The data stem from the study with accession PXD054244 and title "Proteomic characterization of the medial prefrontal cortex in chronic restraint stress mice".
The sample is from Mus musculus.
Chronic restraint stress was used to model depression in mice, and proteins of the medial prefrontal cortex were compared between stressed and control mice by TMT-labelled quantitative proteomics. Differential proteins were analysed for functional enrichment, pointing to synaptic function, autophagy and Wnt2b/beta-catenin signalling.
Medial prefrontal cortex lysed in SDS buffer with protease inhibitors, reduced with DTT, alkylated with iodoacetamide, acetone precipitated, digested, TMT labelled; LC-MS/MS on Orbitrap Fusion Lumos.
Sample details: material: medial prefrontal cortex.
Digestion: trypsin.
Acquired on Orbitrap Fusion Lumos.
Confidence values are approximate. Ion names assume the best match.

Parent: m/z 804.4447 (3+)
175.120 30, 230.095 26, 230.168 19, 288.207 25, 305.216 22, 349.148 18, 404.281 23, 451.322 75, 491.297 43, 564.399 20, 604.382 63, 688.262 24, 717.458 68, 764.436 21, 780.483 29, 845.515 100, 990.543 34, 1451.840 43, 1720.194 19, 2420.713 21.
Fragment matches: b4 845.515 | y1 451.322 | b3 717.458 | b2 604.382 | b1 491.297 | y4 780.483 | int PC(cam)SLDD 688.262 | tag ion 305.216 | y2 564.399
Best match: (tmtpro)-WILQPC(cam)SLDDVDTLK(tmtpro)
How sure: 0.99
Molecular formula: C96[13C]14H177N21[15N]4O32S
Calculated mass: 2410.3063 Da
Error: +2.5 ppm
Source protein: ADP-ribosylation factor-like protein 15 (Arl15, Q8BGR6)
Position in protein: 170-184
Organism: Mus musculus
Order not fixed by the main ion series: P5-V11, D12-T13